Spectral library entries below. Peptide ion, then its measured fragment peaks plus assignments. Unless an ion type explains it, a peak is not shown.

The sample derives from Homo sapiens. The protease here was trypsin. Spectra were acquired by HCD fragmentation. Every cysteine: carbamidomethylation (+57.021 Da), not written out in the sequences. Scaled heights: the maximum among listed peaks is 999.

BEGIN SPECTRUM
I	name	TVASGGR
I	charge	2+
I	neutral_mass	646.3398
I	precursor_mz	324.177
      m/z abundance assignment
=============================
   72.082       257     imm V
   74.061       772        a1
  112.088        95 imm R-NH3
  158.094       123    y1-NH3
  173.129       999        a2
  175.120       521        y1
  183.113        62    b2-H2O
  201.123       261        b2
  202.082        62 internal SGG
  376.196       134        y4
  447.232       704        y5
  529.276        55    y6-NH3
  546.301       302        y6
END SPECTRUM
Conf.: 0.90